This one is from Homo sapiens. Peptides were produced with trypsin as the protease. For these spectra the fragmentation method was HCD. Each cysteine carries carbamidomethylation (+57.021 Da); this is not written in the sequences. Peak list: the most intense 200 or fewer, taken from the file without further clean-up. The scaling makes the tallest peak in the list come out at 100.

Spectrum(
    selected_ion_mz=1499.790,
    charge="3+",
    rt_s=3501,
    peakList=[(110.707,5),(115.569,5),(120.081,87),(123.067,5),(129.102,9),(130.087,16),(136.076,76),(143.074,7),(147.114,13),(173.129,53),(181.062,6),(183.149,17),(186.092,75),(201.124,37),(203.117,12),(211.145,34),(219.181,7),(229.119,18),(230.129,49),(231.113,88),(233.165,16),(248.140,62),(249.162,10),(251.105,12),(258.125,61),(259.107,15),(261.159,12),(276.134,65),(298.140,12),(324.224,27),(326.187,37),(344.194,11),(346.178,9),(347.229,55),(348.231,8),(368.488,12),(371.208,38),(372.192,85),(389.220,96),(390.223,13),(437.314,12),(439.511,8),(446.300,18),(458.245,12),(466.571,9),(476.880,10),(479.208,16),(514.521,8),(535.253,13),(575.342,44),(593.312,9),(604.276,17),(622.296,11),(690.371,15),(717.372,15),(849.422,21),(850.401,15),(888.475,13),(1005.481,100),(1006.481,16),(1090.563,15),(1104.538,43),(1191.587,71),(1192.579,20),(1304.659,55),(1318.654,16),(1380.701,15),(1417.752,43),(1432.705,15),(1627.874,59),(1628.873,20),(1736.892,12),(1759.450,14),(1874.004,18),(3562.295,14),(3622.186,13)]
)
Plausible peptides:
1) QFIYSLDLAQLFIWVLREYNEVEPIILSVGEEDEVSIK: fairly high, 90%
Modified residues: none | Share of listed intensity explained: 71% | Bonds covered: 14 of 37 | Protein's organism: Homo sapiens
Assigned peaks: 147.114 -> y1 +K, 347.229 -> y3 +SI, 446.300 -> y4 +V, 575.342 -> y5 +E, 690.371 -> y6 +D, 1005.481 -> y9 +GEE, 1104.538 -> y10 +V, 1191.587 -> y11 +S, 1304.659 -> y12 +L, 1417.752 -> y13 +I, 1627.874 -> y15 +PI, 1759.450 -> y30²⁺, 276.134 -> b2 +QF, 389.220 -> b3 +I, 129.102 -> y1-H2O, 130.087 -> y1-NH3, 258.125 -> b2-H2O, 259.107 -> b2-NH3, 371.208 -> b3-H2O, 372.192 -> b3-NH3, 535.253 -> b4-NH3, 622.296 -> b5-NH3, 849.422 -> b7-H2O, 850.401 -> b7-NH3, 248.140 -> a2, 173.129 -> internal SL-CO, 183.149 -> internal PI-CO, 201.124 -> internal SL, 211.145 -> internal PI, 229.119 -> internal LD, 233.165 -> internal FI-CO, 251.105 -> internal YS, 261.159 -> internal FI, 437.314 -> internal PIIL, 120.081 -> immonium F, 136.076 -> immonium Y, 348.231 -> y3+i, 390.223 -> b3+i, 1006.481 -> y9+i, 1192.579 -> y11+i, 1628.873 -> y15+i